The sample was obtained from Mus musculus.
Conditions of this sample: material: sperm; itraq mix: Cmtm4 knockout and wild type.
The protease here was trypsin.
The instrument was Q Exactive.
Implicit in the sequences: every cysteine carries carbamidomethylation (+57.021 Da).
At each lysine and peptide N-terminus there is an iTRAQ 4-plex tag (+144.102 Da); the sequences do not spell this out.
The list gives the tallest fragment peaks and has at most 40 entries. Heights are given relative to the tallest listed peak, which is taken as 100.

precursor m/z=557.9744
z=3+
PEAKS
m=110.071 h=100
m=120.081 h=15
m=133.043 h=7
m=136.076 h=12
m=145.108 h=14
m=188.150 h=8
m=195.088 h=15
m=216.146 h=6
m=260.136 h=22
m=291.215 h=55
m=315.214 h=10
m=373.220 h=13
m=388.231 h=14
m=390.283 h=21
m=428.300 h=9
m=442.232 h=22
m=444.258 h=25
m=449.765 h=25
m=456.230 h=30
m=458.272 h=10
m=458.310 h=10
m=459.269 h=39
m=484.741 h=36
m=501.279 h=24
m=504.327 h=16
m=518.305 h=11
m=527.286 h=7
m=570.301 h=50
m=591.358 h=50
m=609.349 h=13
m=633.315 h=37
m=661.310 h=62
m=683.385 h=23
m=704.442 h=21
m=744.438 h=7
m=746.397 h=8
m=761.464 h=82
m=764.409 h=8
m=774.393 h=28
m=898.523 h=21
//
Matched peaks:
291.215: y1
390.283: y2
504.327: y3
591.358: y4
704.442: y5
761.464: y6
898.523: y7
449.765: y7²⁺
260.136: b1
373.220: b2
444.258: b3
501.279: b4
661.310: b5
774.393: b6
456.230: b7²⁺
484.741: b8²⁺
744.438: y6-NH3
633.315: a5
746.397: a6
195.088: internal-HG
110.071: H immonium
133.043: C(cam) immonium
145.108: whole tag
Candidate sequences:
1. DLAGCIHGLSNVK [99%]
PTMs: only the fixed ones | Calculated mass: 1670.9018 Da | Matched intensity: 73% | Bonds covered: 12 of 12 | Source protein: Isocitrate dehydrogenase [NADP], mitochondrial (Idh2, P54071) | Location: 414-426 | Species: Mus musculus | Precursor neutral mass: 1670.901 Da